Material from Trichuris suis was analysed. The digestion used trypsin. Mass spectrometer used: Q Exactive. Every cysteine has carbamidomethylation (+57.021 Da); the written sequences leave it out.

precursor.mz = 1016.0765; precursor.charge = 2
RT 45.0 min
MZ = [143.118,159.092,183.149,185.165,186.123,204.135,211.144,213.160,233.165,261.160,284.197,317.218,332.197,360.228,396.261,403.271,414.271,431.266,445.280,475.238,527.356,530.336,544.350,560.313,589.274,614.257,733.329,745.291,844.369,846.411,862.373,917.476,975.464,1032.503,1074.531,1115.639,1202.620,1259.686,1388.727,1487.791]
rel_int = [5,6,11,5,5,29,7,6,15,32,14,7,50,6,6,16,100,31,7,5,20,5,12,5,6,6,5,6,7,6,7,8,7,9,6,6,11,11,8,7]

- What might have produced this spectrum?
  FLAVIVEGSGGPFMVIPIGK, confident

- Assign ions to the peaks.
  - 204.135: y2
- 317.218: y3
- 414.271: y4
- 527.356: y5
- 1115.639: y11
- 1259.686: y13
- 1388.727: y14
- 1487.791: y15
- 261.160: b2
- 332.197: b3
- 431.266: b4
- 544.350: b5
- 186.123: y2-H2O
- 396.261: y4-H2O
- 233.165: a2
- 403.271: a4
- 183.149: int IP-CO
- 185.165: int VI-CO
- 211.144: int IP
- 213.160: int VI
- 284.197: int LAV
- 475.238: int PFMV